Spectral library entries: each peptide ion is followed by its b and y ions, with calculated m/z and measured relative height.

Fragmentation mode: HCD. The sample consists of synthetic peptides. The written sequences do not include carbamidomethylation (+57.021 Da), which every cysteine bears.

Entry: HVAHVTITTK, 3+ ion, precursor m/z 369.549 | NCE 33
147.113; 999 y_1
175.108; 67 y_3++
223.119; 492 b_4++
237.135; 512 b_2
248.160; 533 y_2
272.653; 213 b_5++
308.172; 646 b_3
323.177; 663 b_6++
349.208; 568 y_3
379.719; 48 b_7++
400.237; 84 y_7++
445.231; 975 b_4
462.292; 233 y_4
544.299; 135 b_5
563.340; 428 y_5
645.347; 108 b_6
662.408; 136 y_6

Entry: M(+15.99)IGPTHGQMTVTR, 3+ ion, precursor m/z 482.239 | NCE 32
175.119; 492 y_1
261.127; 191 b_2
276.167; 163 y_2
304.165; 114 y_5++
375.235; 139 y_3
465.235; 702 y_8++
476.283; 447 y_4
515.759; 322 y_9++
564.285; 351 y_10++
592.796; 995 y_11++
607.323; 472 y_5
649.338; 134 y_12++
735.382; 252 y_6
792.403; 999 y_7
929.462; 235 y_8
1030.510; 216 y_9

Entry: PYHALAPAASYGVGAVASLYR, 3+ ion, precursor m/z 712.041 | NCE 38
175.119; 236 y_1
235.113; 9 b_4++
261.123; 19 b_2
291.655; 7 b_5++
338.182; 81 y_2
375.700; 164 b_7++
398.182; 143 b_3
411.219; 124 b_8++
446.737; 94 b_9++
451.266; 61 y_3
469.219; 219 b_4
490.253; 67 b_10++
538.298; 240 y_4
571.785; 10 b_11++
582.303; 237 b_5
600.296; 75 b_12++
609.336; 459 y_5
649.830; 9 b_13++
653.341; 616 b_6
678.341; 12 b_14++
708.404; 309 y_6
750.393; 35 b_7
779.441; 212 y_7
821.430; 129 b_8
836.462; 999 y_8
892.468; 91 b_9
935.531; 128 y_9
937.500; 15 y_19++
979.500; 137 b_10
980.502; 66 b_20++
992.552; 351 y_10
1142.563; 14 b_11
1155.616; 59 y_11
1199.584; 82 b_12
1242.648; 32 y_12
1313.685; 10 y_13

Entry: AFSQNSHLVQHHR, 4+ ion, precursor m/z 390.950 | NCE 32
156.593; 46 y_2++
175.119; 687 y_1
219.113; 231 b_2
225.122; 150 y_3++
289.151; 22 y_4++
309.507; 44 y_7+++
312.178; 605 y_2
338.686; 93 y_5++
395.228; 136 y_6++
448.229; 65 y_11+++
449.237; 689 y_3
463.757; 516 y_7++
507.273; 356 y_8++
556.778; 22 b_10++
564.294; 546 y_9++
577.295; 853 y_4
628.324; 43 y_10++
671.840; 259 y_11++
676.364; 999 y_5
789.448; 819 y_6
926.507; 130 y_7
1013.539; 60 y_8
1127.582; 18 y_9

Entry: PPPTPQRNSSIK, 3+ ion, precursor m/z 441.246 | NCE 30
147.113; 155 y_1
195.113; 77 b_2
260.197; 21 y_2
393.213; 18 b_4
434.261; 6 y_4
465.262; 321 y_8++
488.254; 22 b_9++
515.786; 124 y_9++
531.770; 87 b_10++
548.304; 20 y_5
564.312; 918 y_10++
588.312; 27 b_11++
612.838; 999 y_11++
929.516; 201 y_8
1030.564; 31 y_9
1062.533; 20 b_10
1127.617; 37 y_10

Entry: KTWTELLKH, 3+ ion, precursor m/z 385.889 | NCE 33
156.077; 999 y_1
230.150; 27 b_2
255.674; 31 y_4++
284.172; 163 y_2
397.256; 114 y_3
510.340; 64 y_4
517.277; 28 b_4
639.382; 52 y_5
740.430; 76 y_6

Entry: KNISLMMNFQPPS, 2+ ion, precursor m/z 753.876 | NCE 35
106.050; 6 y_1
203.103; 421 y_2
243.145; 11 b_2
300.155; 999 y_3
356.229; 21 b_3
443.261; 13 b_4
540.272; 5 b_9++
556.345; 27 b_5
687.386; 52 b_6
818.426; 28 b_7
932.469; 38 b_8
1079.538; 31 b_9
1207.596; 30 b_10

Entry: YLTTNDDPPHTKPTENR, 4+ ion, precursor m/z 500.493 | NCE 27
175.119; 8 y_1
277.155; 160 b_2
289.162; 33 y_2
308.656; 37 y_5++
328.174; 22 y_8+++
360.525; 26 y_9+++
372.704; 6 y_6++
378.202; 30 b_3
392.876; 402 y_10+++
423.227; 18 y_7++
431.218; 36 y_11+++
469.560; 13 y_12+++
479.250; 23 b_4
491.757; 600 y_8++
494.240; 22 b_13+++
507.574; 39 y_13+++
540.283; 113 y_9++
541.257; 82 y_14+++
574.940; 201 y_15+++
588.810; 999 y_10++
612.634; 37 y_16+++
616.305; 96 y_5
646.323; 43 y_11++
703.837; 116 y_12++
760.858; 361 y_13++
811.382; 65 y_14++
823.347; 10 b_7
845.448; 22 y_7
861.906; 17 y_15++

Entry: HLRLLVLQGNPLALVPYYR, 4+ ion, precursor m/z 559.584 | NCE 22
299.653; 166 y_4++
349.187; 43 y_5++
382.237; 83 b_10+++
414.587; 71 b_11+++
452.282; 136 b_12+++
475.961; 241 b_13+++
487.319; 22 b_8++
513.656; 83 b_14+++
546.679; 28 b_15+++
572.851; 480 b_10++
598.298; 999 y_4
621.378; 20 b_11++
677.919; 124 b_12++
697.367; 112 y_5
713.438; 724 b_13++
769.980; 463 b_14++
810.451; 116 y_6
819.514; 51 b_15++
881.488; 179 y_7

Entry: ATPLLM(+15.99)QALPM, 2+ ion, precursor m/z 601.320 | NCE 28
150.058; 57 y_1
173.092; 65 b_2
247.111; 999 y_2
360.195; 34 y_3
383.229; 47 b_4
496.313; 81 b_5
706.326; 47 y_6
771.407; 36 b_7
819.410; 36 y_7
842.444; 98 b_8
955.528; 116 b_9

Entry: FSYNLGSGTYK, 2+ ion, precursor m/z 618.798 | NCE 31
147.113; 170 y_1
235.108; 280 b_2
310.176; 137 y_2
398.171; 20 b_3
411.224; 56 y_3
468.245; 118 y_4
501.748; 13 y_9++
512.214; 54 b_4
555.277; 172 y_5
612.299; 999 y_6
625.298; 43 b_5
725.383; 484 y_7
839.426; 538 y_8
1002.489; 465 y_9
1089.521; 300 y_10

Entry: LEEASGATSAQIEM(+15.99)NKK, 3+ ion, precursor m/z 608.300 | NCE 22
147.113; 4 y_1
243.134; 415 b_2
372.177; 76 b_3
389.251; 1 y_3
443.214; 39 b_4
453.739; 2 y_7++
489.258; 3 y_8++
530.246; 19 b_5
532.774; 7 y_9++
536.286; 3 y_4
583.298; 31 y_10++
618.816; 24 y_11++
647.327; 150 y_12++
658.304; 3 b_7
665.329; 8 y_5
690.843; 245 y_13++
726.362; 272 y_14++
778.413; 7 y_6
790.883; 999 y_15++
846.384; 22 b_9
855.404; 156 y_16++
906.471; 5 y_7
977.508; 2 y_8
1045.480; 1 b_11
1064.541; 3 y_9
1165.588; 3 y_10